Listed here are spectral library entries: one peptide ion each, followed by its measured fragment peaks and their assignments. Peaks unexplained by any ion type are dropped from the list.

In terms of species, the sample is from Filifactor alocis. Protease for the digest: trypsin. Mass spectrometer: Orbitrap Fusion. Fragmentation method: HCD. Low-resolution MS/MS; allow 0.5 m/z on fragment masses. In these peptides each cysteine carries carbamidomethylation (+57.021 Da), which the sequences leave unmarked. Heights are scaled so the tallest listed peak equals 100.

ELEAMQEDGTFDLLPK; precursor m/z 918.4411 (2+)
147.03	25	y1
215.05	53	a2
225.14	31	b2-H2O
243.08	44	b2
244.19	100	y2
354.12	41	b3-H2O
372.07	38	b3
425.19	61	b4-H2O
443.25	38	b4
470.23	22	y4
556.10	17	b5-H2O
585.39	27	y5
890.39	22	y8
1005.43	70	y9
1006.40	33	y9 13C
1134.48	66	y10
1245.51	41	y11-NH3
1246.55	18	y11-NH3 13C
1262.50	32	y11
1393.54	37	y12
1394.53	37	y12 13C
1464.65	17	y13
How sure: 99%

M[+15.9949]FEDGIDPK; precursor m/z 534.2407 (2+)
147.07	10	y1
226.12	14	y2-H2O
244.08	100	y2
267.08	33	a2
295.17	14	b2
359.01	5	y3
424.24	9	b3
529.25	6	y5
644.27	11	y6
773.31	18	y7
774.21	7	y7 13C
824.28	5	b7
How sure: 99%

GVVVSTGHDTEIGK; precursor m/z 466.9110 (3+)
147.07	13	y1
156.92	22	b2
204.08	31	y2
228.07	14	a3
256.08	12	b3
317.16	16	y3
400.01	17	y7++
428.84	100	y8++
479.42	38	y9++
522.85	86	y10++
530.29	30	y5-NH3
531.44	14	y5-NH3 13C
563.29	13	y11-H2O++
572.38	37	y11++
621.91	28	y12++
662.33	13	y6
856.32	14	y8
957.42	12	y9
1044.50	31	y10
1045.49	17	y10 13C
How sure: 99%

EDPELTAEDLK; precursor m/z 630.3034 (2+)
147.01	18	y1
217.06	8	a2
226.99	60	b2-H2O
242.11	7	y2-H2O
245.10	12	b2
260.15	41	y2
324.11	22	b3-H2O
453.04	12	b4-H2O
499.32	17	y9-H2O++
508.22	100	y9++
575.31	30	y5
576.40	7	y5 13C
676.24	80	y6
677.31	19	y6 13C
738.42	7	b7-H2O
756.36	12	b7
789.31	72	y7
790.34	17	y7 13C
918.33	24	y8
919.45	10	y8 13C
1015.42	39	y9
1016.40	14	y9 13C
How sure: 99%

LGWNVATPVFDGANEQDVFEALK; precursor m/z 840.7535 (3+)
146.99	60	y1
460.28	75	y4
471.26	39	b4
570.28	46	b5
607.41	53	y5
722.15	38	b14++
821.35	100	y7
822.44	52	y7 13C
889.88	59	y16++
938.30	60	b9
949.36	62	y8
1078.34	52	y9
1192.72	55	y10
1257.68	47	b12
How sure: 99%